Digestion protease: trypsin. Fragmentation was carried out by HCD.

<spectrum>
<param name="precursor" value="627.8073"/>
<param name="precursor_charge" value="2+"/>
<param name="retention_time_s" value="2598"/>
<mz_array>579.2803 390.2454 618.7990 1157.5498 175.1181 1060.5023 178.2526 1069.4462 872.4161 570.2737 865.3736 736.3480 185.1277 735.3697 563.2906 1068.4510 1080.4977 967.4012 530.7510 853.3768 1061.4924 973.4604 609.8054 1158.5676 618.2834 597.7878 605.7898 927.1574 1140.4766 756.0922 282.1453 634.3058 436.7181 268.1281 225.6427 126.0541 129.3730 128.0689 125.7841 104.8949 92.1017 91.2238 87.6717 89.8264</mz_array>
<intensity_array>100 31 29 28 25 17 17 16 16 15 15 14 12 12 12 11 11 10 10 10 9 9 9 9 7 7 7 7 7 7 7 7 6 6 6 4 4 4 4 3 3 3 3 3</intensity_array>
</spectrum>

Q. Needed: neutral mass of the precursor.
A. 1253.600 Da, calculated as (m/z − 1.00728) × 2.

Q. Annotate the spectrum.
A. 175.12 -> y1, 390.25 -> y3, 634.31 -> y5, 735.37 -> y6, 872.42 -> y7, 436.72 -> y7²⁺, 973.46 -> y8, 1060.50 -> y9, 530.75 -> y9²⁺, 1157.55 -> y10, 579.28 -> y10²⁺, 282.15 -> b3, 865.37 -> b8, 1080.50 -> b10, 570.27 -> y10-H2O²⁺, 618.80 -> p-H2O²⁺

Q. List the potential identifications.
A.
#1 PPSTHTEDSKR, secure, 99%

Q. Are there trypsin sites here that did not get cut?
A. The enzyme failed to cut after K10, giving a count of 1.